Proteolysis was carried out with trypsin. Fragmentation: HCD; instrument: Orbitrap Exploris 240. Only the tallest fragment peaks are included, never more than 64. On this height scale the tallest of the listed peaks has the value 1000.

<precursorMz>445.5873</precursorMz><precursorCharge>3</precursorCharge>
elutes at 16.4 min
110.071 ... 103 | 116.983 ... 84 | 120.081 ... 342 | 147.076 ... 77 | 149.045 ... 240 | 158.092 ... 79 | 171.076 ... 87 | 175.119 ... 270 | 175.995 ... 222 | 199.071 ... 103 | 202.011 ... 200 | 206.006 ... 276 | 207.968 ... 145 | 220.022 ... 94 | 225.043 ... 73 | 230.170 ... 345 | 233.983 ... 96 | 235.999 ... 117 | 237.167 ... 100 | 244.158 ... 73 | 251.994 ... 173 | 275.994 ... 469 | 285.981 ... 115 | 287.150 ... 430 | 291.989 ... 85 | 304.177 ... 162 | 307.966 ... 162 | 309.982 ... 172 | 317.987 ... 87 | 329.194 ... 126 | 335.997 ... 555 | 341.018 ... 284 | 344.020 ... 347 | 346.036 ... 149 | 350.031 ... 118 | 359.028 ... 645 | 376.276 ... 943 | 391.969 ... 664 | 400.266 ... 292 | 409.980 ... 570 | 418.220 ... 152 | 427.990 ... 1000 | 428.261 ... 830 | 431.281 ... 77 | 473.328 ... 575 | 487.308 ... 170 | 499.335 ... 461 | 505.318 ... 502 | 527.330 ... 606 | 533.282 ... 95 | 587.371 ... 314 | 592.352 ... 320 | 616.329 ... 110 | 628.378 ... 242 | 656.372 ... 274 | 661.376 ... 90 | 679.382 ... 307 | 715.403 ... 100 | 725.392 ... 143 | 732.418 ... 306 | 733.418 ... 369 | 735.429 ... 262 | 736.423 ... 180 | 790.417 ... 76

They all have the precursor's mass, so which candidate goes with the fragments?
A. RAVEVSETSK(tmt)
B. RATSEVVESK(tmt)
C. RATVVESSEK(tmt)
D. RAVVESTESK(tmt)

(C)
Count of matched b and y ions: 1 for A, 3 for B, 8 for C and 2 for D.

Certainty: near certain
Labelled peaks:
m/z 230.170: intact tag
m/z 244.158: y2-H2O(2+)
m/z 329.194: b3
m/z 376.276: y1
m/z 400.266: a4
m/z 428.261: b4
m/z 487.308: y2-H2O
m/z 499.335: a5
m/z 505.318: y2
m/z 527.330: b5
m/z 592.352: y3
m/z 628.378: a6
m/z 656.372: b6
m/z 661.376: y4-H2O
m/z 679.382: y4
m/z 725.392: b7-H2O
m/z 790.417: y5-H2O